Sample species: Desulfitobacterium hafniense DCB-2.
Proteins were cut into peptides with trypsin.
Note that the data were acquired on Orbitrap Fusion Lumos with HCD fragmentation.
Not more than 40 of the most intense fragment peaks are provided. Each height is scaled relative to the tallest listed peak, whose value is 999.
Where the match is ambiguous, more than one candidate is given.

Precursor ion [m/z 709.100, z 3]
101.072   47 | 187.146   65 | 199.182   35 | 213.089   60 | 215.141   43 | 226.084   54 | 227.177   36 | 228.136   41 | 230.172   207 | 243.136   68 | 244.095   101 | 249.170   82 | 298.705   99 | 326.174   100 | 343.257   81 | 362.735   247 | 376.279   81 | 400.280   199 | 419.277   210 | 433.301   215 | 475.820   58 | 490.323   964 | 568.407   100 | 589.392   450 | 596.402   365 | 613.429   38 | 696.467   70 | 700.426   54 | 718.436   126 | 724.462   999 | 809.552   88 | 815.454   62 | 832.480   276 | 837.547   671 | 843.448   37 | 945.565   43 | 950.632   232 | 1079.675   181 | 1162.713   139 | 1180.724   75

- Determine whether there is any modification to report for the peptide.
  Yes. Reportable: a TMT 6/10/11-plex tag on the N-terminus and a TMT 6/10/11-plex tag on K16.

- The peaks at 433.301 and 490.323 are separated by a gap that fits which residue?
  Observed difference: 57.022. Matching residue: glycine (G). Residue mass: 57.021.

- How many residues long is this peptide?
  It has 16 residues.

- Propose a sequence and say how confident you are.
  [+229.1629]-LGPVQLLETLNEVGGK[+229.1629] - confident, 99%

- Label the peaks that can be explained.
  101.072 (imm. Q) | 187.146 (internal TL-CO) | 199.182 (internal LL-CO) | 215.141 (internal TL) | 226.084 (internal NE-H2O) | 227.177 (internal LL) | 228.136 (internal VQ) | 230.172 (cleaved tag) | 243.136 (internal LE) | 244.095 (internal NE) | 343.257 (b1) | 376.279 (y1) | 400.280 (b2) | 433.301 (y2) | 490.323 (y3) | 568.407 (a4) | 589.392 (y4) | 596.402 (b4) | 696.467 (a5) | 700.426 (y5-H2O) | 718.436 (y5) | 724.462 (b5) | 809.552 (a6) | 815.454 (y6-NH3) | 832.480 (y6) | 837.547 (b6) | 945.565 (y7) | 950.632 (b7) | 1079.675 (b8) | 1162.713 (b9-H2O) | 1180.724 (b9)

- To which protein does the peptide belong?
  Argininosuccinate synthase (argG, B8FWX2), residues 234 to 249.

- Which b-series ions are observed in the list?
  b1, b2, b4, b5, b6, b7, b8 and b9.

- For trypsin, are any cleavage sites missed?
  None.